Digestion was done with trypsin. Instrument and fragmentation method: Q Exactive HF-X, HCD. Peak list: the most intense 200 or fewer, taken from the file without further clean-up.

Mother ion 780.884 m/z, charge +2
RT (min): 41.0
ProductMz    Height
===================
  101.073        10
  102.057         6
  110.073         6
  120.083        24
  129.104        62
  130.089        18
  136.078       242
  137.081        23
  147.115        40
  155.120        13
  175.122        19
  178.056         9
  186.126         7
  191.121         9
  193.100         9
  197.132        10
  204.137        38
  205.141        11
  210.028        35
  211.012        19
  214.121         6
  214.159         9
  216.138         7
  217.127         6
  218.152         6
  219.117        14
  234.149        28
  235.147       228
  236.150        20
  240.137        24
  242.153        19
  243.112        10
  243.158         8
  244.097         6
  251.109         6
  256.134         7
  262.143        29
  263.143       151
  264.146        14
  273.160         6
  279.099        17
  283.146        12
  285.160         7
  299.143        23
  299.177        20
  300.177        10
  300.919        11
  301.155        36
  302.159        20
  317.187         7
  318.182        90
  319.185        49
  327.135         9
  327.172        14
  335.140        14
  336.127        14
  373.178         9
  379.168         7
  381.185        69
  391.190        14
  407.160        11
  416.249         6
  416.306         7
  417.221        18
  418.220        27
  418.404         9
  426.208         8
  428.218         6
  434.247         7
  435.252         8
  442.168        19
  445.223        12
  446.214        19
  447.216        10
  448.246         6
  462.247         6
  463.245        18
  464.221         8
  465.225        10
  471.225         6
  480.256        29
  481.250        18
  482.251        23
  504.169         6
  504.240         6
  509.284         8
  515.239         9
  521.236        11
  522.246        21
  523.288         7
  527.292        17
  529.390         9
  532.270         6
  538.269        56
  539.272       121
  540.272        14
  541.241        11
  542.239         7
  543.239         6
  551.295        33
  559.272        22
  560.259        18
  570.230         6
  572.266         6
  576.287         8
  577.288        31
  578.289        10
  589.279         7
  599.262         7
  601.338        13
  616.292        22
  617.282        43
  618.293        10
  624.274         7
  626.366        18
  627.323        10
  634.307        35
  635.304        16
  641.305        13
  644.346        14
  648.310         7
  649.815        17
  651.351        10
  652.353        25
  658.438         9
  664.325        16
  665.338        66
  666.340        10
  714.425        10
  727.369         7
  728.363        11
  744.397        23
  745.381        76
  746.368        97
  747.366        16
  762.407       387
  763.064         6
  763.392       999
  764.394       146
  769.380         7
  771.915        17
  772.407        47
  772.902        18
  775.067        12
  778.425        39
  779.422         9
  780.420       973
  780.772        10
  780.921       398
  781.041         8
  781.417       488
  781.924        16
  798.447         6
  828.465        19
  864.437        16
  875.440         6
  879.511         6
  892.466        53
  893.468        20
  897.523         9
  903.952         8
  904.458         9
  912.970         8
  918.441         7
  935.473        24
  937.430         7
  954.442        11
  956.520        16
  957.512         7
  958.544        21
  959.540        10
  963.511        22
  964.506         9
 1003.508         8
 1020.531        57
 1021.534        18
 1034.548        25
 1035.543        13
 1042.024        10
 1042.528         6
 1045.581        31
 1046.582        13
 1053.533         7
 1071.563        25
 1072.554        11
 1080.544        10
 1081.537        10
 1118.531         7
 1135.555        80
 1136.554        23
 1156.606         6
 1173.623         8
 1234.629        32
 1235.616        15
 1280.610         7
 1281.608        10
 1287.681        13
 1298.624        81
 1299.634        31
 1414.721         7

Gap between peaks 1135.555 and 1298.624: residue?
Observed difference: 163.069. Matching residue: tyrosine (Y). Residue mass: 163.063.

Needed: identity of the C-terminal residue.
Lysine, symbol K.

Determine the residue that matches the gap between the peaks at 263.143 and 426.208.
The gap comes to 163.065. The residue that fits is tyrosine (Y), residue mass 163.063.

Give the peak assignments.
y1 (147.115), y2 (234.149), y3 (381.185), y4 (480.256), y5 (551.295), y6 (665.338), y7 (778.425), y8 (892.466), y9 (963.511), y9++ (482.251), y10 (1020.531), y11 (1135.555), y12 (1298.624), y12++ (649.815), b2 (263.143), b3 (426.208), b4 (541.241), y1-H2O (129.104), y1-NH3 (130.089), y2-H2O (216.138), y3-CH4SO (317.187), y4-H2O (462.247), y6-CH4SO (601.338), y6-NH3 (648.310), y7-CH4SO (714.425), y8-CH4SO (828.465), y8-NH3 (875.440), y10-NH3 (1003.508), y11-CH4SO (1071.563), y11-NH3 (1118.531), y11-H2O++ (559.272), y12-CH4SO (1234.629), y12-H2O (1280.610), y12-NH3 (1281.608), y12-NH3++ (641.305), a2 (235.147), GAN internal (243.112), DGA internal (244.097), NAV internal (285.160), ANL internal (299.177), YDGA internal (407.160), YYD internal (442.168), immonium Y (136.078), immonium Y isotope (137.081), a2 isotope (236.150), b2 isotope (264.146), b4 isotope (542.239), y6 isotope (666.340), y7 isotope (779.422), y8 isotope (893.468), y9 isotope (964.506), y10 isotope (1021.534), y11 isotope (1136.554), y12 isotope (1299.634)

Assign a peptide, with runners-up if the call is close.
{"VYYDGANLNAVM[Oxidation]SK": "high, 99%"}